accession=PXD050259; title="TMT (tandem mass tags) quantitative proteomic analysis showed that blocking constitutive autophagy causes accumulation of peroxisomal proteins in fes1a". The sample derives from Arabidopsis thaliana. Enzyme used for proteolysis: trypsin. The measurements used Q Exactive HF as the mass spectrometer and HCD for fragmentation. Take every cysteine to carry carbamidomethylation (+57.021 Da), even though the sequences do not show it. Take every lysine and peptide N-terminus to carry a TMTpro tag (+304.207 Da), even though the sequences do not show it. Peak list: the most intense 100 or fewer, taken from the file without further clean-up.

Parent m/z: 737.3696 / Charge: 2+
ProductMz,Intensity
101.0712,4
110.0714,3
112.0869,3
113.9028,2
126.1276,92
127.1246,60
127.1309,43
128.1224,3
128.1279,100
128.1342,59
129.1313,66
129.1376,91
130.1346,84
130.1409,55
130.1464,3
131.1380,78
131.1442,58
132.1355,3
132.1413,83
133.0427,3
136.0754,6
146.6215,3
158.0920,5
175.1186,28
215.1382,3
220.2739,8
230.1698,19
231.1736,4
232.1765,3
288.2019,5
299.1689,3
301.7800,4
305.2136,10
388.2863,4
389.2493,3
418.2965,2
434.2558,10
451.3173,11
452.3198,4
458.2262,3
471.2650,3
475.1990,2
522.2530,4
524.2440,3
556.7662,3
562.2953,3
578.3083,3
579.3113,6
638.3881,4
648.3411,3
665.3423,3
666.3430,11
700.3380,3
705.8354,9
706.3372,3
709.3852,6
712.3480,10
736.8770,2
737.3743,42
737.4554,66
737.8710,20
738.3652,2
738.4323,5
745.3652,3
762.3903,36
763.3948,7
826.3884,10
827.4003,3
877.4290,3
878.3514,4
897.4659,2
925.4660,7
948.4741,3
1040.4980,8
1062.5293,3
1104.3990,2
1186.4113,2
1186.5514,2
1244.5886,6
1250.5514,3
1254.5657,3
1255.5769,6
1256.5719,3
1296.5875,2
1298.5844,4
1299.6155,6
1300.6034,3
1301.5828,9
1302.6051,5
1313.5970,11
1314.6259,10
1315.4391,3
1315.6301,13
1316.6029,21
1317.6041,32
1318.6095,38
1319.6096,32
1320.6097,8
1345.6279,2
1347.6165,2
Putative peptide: EYDNVCTLR, probability 99%
Modifications: only the fixed ones | Chemical formula: C56[13C]7H101N15[15N]2O21S | Precursor mass error: -0.5 ppm | Share of listed intensity explained: 67% | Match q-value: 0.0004 | Protein: Trifunctional UDP-glucose 4,6-dehydratase/UDP-4-keto-6-deoxy-D-glucose 3,5-epimerase/UDP-4-keto-L-rhamnose-reductase RHM1 (RHM1, Q9SYM5) | Location: 529-537 | Organism: Arabidopsis thaliana | Observed mass: 1472.725 Da | Order not fixed by the main ion series: none
Fragment assignments: 112.0869 is imm. R-NH3, 126.1276 is reporter, 127.1246 is reporter, 127.1309 is reporter, 128.1224 is reporter, 128.1279 is reporter, 128.1342 is reporter, 129.1313 is reporter, 129.1376 is reporter, 130.1346 is reporter, 130.1409 is reporter, 130.1464 is reporter, 131.1380 is reporter, 131.1442 is reporter, 132.1355 is reporter, 132.1413 is reporter, 133.0427 is imm. C(cam), 136.0754 is imm. Y, 158.0920 is y1-NH3, 175.1186 is y1, 288.2019 is y2, 305.2136 is whole tag, 389.2493 is y3, 434.2558 is b1, 475.1990 is int(NVCT), 579.3113 is b2-H2O, 648.3411 is y5, 712.3480 is b3, 745.3652 is y6-NH3, 762.3903 is y6, 763.3948 is y6 M+1, 826.3884 is b4, 877.4290 is y7, 897.4659 is a5, 925.4660 is b5, 1040.4980 is y8, 1186.5514 is b7, 1299.6155 is b8